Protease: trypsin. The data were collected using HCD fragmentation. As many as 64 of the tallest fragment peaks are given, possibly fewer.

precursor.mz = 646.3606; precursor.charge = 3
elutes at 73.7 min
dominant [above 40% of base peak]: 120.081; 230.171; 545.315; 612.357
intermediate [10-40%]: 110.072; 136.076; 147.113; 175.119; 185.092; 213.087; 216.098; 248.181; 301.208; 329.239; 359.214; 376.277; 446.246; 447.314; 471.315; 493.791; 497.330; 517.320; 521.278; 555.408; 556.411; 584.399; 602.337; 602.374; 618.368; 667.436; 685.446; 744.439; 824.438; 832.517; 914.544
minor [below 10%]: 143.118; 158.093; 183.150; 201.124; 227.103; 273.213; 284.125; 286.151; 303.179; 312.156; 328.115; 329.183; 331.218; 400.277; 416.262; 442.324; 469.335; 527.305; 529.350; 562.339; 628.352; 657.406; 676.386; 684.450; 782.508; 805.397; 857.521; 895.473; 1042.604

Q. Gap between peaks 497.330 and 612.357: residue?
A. The difference is 115.027, which corresponds to aspartate (D), residue mass 115.027.

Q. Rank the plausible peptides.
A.
* [+229.1629]-APVDPDAQGISQLLQR (secure, 99%)

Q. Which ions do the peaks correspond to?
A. 175.119 is y1, 303.179 is y2, 416.262 is y3, 529.350 is y4, 657.406 is y5, 744.439 is y6, 857.521 is y7, 914.544 is y8, 1042.604 is y9, 301.208 is b1, 497.330 is b3, 612.357 is b4, 824.438 is b6, 895.473 is b7, 158.093 is y1-NH3, 286.151 is y2-NH3, 273.213 is a1, 469.335 is a3, 284.125 is internal PDA, 312.156 is internal PVD, 328.115 is internal DPD, 329.183 is internal ISQ, 230.171 is cleaved tag

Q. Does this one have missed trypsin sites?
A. No, none.